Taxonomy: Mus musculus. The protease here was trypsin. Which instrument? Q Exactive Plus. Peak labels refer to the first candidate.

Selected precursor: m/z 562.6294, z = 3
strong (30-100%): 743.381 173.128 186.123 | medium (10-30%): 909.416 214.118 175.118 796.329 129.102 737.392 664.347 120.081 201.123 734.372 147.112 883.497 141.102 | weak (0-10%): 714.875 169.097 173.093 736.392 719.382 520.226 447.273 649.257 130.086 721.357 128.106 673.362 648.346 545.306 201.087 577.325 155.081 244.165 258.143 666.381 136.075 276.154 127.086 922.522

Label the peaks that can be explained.
743.381 -> y14++, 173.128 -> a2, 175.118 -> y1, 664.347 -> y12++, 201.123 -> b2, 734.372 -> y14-H2O++, 883.497 -> y9, 714.875 -> y13++, 173.093 -> internal EA-CO, 673.362 -> y7, 545.306 -> y5, 201.087 -> internal EA, 577.325 -> y11++, 258.143 -> b3

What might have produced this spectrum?
SIGTC[+71.0371]NRPLGAGEALR - highly likely

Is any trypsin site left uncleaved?
No, none.

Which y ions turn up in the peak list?
y1, y5, y7, y9, y11, y12, y13 and y14.

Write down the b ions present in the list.
b2 and b3.

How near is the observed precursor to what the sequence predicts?
Calc. m/z 562.6299, error -0.9 ppm.